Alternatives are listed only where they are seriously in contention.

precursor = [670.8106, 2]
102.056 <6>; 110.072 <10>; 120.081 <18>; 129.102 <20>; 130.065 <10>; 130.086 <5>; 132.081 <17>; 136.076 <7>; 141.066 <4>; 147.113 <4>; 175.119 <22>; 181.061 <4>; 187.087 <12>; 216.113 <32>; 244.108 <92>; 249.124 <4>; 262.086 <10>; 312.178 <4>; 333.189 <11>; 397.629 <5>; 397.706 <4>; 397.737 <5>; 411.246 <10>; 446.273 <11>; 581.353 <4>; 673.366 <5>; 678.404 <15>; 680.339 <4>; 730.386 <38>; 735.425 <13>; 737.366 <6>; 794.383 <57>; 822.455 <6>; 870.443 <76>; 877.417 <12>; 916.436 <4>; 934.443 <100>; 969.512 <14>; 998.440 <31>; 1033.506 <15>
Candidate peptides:
1. GWVGM(ox)GGSM(ox)LGTR, 99%
Formula: C55H89N17O18S2 | Calculated monoisotopic mass: 1339.6013 Da | Explained intensity: 62% | Cleavages seen: 8 of 12
Ion assignments:
102.056 <6> = n/a; 110.072 <10> = n/a; 120.081 <18> = n/a; 129.102 <20> = n/a; 130.065 <10> = n/a; 130.086 <5> = n/a; 132.081 <17> = n/a; 136.076 <7> = n/a; 141.066 <4> = n/a; 147.113 <4> = n/a; 175.119 <22> = y1; 181.061 <4> = n/a; 187.087 <12> = n/a; 216.113 <32> = a2; 244.108 <92> = b2; 249.124 <4> = n/a; 262.086 <10> = int(GM(ox)G); 312.178 <4> = n/a; 333.189 <11> = y3; 397.629 <5> = n/a; 397.706 <4> = n/a; 397.737 <5> = n/a; 411.246 <10> = n/a; 446.273 <11> = y4; 581.353 <4> = n/a; 673.366 <5> = y7-CH4SO; 678.404 <15> = n/a; 680.339 <4> = y6; 730.386 <38> = y8-CH4SO; 735.425 <13> = n/a; 737.366 <6> = y7; 794.383 <57> = y8; 822.455 <6> = n/a; 870.443 <76> = n/a; 877.417 <12> = y9-CH4SO; 916.436 <4> = n/a; 934.443 <100> = y10-CH4SO; 969.512 <14> = n/a; 998.440 <31> = y10; 1033.506 <15> = y11-CH4SO

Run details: In terms of species, the sample is from Schistosoma mansoni. Experimental condition: material: esophageal fragment; time: adult, 45 days after mouse infection. The protease used was trypsin.